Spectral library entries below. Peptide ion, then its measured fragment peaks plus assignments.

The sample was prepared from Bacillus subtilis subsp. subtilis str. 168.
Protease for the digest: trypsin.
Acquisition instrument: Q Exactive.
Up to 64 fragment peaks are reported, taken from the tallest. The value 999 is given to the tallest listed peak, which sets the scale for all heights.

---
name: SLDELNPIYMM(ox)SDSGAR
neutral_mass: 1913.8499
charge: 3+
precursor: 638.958
peaks:
  102.056: 161  # E immonium
  104.054: 310  # M immonium
  104.774: 123
  114.396: 210
  120.081: 758
  129.103: 327
  136.076: 999  # Y immonium
  148.061: 485
  159.092: 244
  167.082: 288
  173.129: 979  # a2
  175.120: 262  # y1
  183.150: 560
  197.131: 218
  201.123: 498  # b2
  219.114: 168
  228.135: 160
  229.119: 225
  245.077: 463
  261.145: 210
  280.165: 382
  282.107: 180
  284.866: 140
  316.152: 179  # b3
  360.158: 170
  390.211: 426  # y4
  494.255: 177
  567.333: 179
  592.274: 172  # y6
  694.179: 175
  732.406: 172
  739.306: 174  # y7
  762.364: 290
  868.426: 410
  870.351: 171  # y8
  900.448: 166
  948.433: 273
  969.408: 395  # y9-CH4SO
  1015.509: 382
  1033.407: 297  # y9
  1764.818: 159
Confidence: 98%

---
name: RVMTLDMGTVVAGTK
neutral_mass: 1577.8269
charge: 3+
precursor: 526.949
peaks:
  104.017: 58
  104.053: 395  # M immonium
  120.081: 131  # b2-NH3++
  121.209: 56
  129.102: 222  # y1-H2O
  130.086: 87  # y1-NH3
  136.076: 534
  143.116: 129
  147.113: 165  # y1
  150.988: 68
  169.554: 56
  192.069: 74
  197.131: 78
  211.885: 58
  211.912: 209
  215.138: 72  # internal TL
  219.078: 66
  224.041: 215
  305.182: 172  # y3
  313.863: 57
  376.218: 272  # y4
  470.255: 64  # b4-H2O
  475.287: 347  # y5
  488.267: 376  # b4
  574.353: 130  # y6
  581.271: 60
  601.349: 124  # b5
  675.395: 60  # y7
  714.416: 168  # y8-H2O
  716.378: 999  # b6
  732.422: 287  # y8
Confidence: 99%

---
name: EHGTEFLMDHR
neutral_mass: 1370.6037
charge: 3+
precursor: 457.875
peaks:
  102.055: 65  # a1
  103.055: 26
  104.053: 112  # M immonium
  110.072: 170  # H immonium
  120.081: 699  # F immonium
  129.102: 72
  130.050: 20
  130.087: 37
  131.082: 21
  134.060: 24  # b2++
  136.076: 150
  141.066: 57
  147.113: 105
  156.078: 32
  156.593: 24  # y2++
  157.133: 58
  162.055: 39
  166.062: 22
  172.071: 41
  175.119: 237  # y1
  176.083: 22
  211.966: 66
  221.104: 92
  233.166: 39
  249.098: 121  # b2-H2O
  252.145: 22
  258.146: 22
  262.142: 31
  267.110: 138  # b2
  270.108: 25
  273.121: 22
  294.167: 62  # y2-H2O
  295.152: 44  # y2-NH3
  306.121: 39  # b3-H2O
  312.178: 999  # y2
  324.130: 23  # b3
  389.157: 33
  400.192: 38
  407.166: 43  # b4-H2O
  420.208: 73
  425.179: 45  # b4
  427.205: 138  # y3
  478.262: 37
  509.206: 26
  518.194: 24
  536.208: 160  # b5-H2O
  554.219: 102  # b5
  558.244: 291  # y4
  567.279: 55
  572.244: 25
  591.346: 62
  619.304: 22
  671.325: 86  # y5
  683.273: 43  # b6-H2O
  697.413: 23
  701.289: 84  # b6
  791.598: 21
  912.289: 23
Confidence: 99%